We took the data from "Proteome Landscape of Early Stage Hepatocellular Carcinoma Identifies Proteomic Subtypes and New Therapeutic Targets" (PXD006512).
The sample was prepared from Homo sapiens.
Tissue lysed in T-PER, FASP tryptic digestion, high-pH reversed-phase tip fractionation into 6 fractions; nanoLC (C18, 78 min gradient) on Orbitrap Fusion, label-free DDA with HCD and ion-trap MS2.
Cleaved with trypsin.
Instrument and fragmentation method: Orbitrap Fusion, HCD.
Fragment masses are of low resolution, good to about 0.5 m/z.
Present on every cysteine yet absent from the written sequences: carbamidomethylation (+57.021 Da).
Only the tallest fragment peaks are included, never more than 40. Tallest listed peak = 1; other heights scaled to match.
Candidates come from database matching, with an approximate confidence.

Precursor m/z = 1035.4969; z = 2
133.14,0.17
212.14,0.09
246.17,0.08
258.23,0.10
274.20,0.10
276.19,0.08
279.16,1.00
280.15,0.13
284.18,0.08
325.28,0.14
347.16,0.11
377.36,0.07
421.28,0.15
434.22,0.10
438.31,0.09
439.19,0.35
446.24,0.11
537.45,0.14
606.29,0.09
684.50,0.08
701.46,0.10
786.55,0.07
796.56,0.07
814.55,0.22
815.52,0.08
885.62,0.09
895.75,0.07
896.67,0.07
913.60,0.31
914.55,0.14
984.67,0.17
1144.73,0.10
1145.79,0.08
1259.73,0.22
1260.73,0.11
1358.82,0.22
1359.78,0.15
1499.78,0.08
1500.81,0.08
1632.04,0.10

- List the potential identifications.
  KTFPNLLVACDVCLCPY
Estimated probability: 99%

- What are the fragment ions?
  279.16 → y2
439.19 → y3
913.60 → b8
1358.82 → b12
1259.73 → b11
814.55 → b7
984.67 → b9
421.28 → y3-18
1359.78 → b12 13C
914.55 → b8 13C
446.24 → a4
1260.73 → b11 13C
1144.73 → b10
1632.04 → b14
701.46 → b6
885.62 → a8
212.14 → b2-18
684.50 → b6-17
1145.79 → b10 13C
815.52 → b7 13C
1500.81 → b13-18
796.56 → b7-18
786.55 → a7
377.36 → b3
895.75 → b8-18

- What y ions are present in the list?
  y2 and y3.

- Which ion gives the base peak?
  The peak at m/z 279.16 is the ion y2, which here means the last 2 residues (PY), charge 1+.